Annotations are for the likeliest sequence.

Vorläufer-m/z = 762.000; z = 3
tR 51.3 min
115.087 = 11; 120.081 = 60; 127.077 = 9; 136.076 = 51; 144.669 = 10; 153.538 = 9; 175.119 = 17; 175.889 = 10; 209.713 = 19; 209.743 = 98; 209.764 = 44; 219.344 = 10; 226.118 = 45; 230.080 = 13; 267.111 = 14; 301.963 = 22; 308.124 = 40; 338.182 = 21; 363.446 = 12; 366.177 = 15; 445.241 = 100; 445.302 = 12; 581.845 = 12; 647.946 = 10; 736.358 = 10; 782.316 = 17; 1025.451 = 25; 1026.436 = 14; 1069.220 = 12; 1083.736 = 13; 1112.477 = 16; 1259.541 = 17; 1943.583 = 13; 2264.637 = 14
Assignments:
y(4)	445.24
y(6)	736.36
y(10)	1112.48
b(2)	267.11
b(3)	366.18
b(9)	1025.45
b(11)	1259.54
b(7)-H2O	782.32
a(3)	338.18
internal PQ	226.12
imm(F)	120.08
imm(Y)	136.08
Top hit: EHVMESSPQFSSSDYQPSNK
Confidence: 90%
Elemental formula: C96H142N26O37S; Calculated mass: 2282.9750 Da; Bond coverage: 7 of 19

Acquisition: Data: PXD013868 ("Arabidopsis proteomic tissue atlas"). In terms of species, the sample is from Arabidopsis thaliana. Conditions of this sample: strain: Columbia-0; genotype: wild type. The proteins underwent trypsin digestion. Instrument: Q Exactive HF (fragmentation by HCD).